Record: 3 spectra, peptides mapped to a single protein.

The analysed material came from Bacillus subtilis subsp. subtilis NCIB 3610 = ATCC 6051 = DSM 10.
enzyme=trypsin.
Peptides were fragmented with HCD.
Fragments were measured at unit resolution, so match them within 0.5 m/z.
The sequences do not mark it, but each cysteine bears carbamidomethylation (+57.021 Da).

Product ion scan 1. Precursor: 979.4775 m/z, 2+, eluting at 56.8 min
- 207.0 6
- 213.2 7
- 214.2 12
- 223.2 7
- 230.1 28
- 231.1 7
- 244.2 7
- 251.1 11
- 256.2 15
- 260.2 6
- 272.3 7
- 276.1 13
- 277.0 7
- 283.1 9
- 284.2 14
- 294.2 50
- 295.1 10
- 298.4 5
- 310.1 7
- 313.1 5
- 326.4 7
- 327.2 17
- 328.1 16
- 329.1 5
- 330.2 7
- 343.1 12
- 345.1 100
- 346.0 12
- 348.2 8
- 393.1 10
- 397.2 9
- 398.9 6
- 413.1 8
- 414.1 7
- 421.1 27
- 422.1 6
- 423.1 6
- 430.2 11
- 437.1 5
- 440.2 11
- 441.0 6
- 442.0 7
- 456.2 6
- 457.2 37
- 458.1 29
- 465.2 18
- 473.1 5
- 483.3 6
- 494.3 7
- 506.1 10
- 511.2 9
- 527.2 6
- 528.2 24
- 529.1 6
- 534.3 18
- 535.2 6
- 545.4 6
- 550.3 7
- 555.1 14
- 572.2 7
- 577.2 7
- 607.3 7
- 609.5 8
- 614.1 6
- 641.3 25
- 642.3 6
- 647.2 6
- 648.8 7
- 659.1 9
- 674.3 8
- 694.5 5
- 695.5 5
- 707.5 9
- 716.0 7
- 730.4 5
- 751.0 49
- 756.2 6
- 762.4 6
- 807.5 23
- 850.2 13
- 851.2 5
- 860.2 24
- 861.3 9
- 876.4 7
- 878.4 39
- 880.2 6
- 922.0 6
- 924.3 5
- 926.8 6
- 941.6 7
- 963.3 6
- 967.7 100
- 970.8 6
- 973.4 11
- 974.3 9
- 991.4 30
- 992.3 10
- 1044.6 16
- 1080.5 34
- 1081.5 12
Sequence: DNDLPWHLPNDLAYFK 0.99
Peak assignments: 294.2 y2 | 457.2 y3 | 528.2 y4 | 641.3 y5 | 967.7 y8 | 1080.5 y9 | 751.0 y12^2+ | 807.5 y13^2+ | 230.1 b2 | 345.1 b3 | 555.1 b5 | 878.4 b7 | 991.4 b8 | 276.1 y2-H2O | 511.2 y4-NH3 | 327.2 b3-H2O | 860.2 b7-H2O | 973.4 b8-H2O | 430.2 a4 | 527.2 a5 | 850.2 a7 | 440.2 b4-H2O or y3-NH3 | 529.1 y4 isotope | 642.3 y5 isotope | 992.3 b8 isotope | 1081.5 y9 isotope

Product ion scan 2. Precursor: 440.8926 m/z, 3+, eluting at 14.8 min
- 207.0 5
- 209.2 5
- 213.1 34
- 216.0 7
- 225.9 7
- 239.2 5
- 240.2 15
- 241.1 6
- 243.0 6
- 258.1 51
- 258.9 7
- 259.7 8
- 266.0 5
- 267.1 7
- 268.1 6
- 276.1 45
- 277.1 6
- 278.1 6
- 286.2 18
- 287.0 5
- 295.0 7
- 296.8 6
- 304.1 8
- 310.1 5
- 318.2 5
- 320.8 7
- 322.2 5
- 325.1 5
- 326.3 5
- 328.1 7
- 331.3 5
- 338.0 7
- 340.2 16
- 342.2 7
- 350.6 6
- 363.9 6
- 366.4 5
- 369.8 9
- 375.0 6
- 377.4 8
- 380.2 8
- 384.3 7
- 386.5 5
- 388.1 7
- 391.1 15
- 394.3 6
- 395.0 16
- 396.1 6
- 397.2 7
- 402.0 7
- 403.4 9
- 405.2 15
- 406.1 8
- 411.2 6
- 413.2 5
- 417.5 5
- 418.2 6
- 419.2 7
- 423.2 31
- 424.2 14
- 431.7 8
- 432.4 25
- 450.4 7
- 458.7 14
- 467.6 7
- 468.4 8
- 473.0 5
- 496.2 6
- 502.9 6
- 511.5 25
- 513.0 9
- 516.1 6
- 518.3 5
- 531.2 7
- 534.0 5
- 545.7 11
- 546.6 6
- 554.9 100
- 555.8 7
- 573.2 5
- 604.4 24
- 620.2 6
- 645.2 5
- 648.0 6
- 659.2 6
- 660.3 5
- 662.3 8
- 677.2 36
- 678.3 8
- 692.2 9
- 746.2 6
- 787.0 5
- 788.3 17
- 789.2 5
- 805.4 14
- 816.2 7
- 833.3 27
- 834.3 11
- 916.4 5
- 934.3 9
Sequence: LVSSEQGTKDEK 0.99
Peak assignments: 276.1 y2 | 391.1 y3 | 620.2 y5 | 677.2 y6 | 805.4 y7 | 934.3 y8 | 511.5 y9^2+ | 554.9 y10^2+ | 604.4 y11^2+ | 213.1 b2 | 258.1 y2-H2O | 788.3 y7-NH3 | 458.7 y8-H2O^2+ | 545.7 y10-H2O^2+ | 403.4 y7^2+ or y11^3+ | 678.3 y6 isotope | 789.2 y7-NH3 isotope

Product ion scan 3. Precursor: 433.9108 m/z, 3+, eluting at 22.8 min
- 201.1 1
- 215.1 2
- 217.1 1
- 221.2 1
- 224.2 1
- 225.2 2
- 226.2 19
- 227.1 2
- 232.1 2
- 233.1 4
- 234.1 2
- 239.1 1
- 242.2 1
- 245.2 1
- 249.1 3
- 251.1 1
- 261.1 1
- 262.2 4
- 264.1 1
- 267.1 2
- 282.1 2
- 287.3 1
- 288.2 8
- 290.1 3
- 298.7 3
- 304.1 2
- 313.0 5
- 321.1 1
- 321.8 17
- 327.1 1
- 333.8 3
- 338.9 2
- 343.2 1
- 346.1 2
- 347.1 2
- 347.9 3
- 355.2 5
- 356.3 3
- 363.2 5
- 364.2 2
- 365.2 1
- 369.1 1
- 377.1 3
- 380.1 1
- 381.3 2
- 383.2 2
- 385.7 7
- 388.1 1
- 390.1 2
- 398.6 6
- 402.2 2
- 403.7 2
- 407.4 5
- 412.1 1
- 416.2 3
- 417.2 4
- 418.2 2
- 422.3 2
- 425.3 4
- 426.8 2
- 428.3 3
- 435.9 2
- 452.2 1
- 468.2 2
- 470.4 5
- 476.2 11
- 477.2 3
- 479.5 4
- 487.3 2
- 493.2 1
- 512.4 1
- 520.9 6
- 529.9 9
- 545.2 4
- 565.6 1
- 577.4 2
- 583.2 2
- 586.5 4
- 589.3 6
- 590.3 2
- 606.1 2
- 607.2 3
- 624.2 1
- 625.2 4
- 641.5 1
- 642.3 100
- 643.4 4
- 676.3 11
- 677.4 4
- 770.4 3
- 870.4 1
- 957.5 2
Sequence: KITSGHSIIMGR 0.99
Peak assignments: 363.2 y3 | 476.2 y4 | 589.3 y5 | 676.3 y6 | 407.4 y7^2+ | 529.9 y10^2+ | 586.5 y11^2+ | 364.2 y3 isotope | 477.2 y4 isotope | 590.3 y5 isotope | 677.4 y6 isotope

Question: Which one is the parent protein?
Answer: Dihydrofolate reductase (dfrA, P11045).

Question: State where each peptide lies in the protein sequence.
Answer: DNDLPWHLPNDLAYFK (17-32), KITSGHSIIMGR (33-44), LVSSEQGTKDEK (136-147).

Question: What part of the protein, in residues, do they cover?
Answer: Coverage = 40/168 residues = 24%.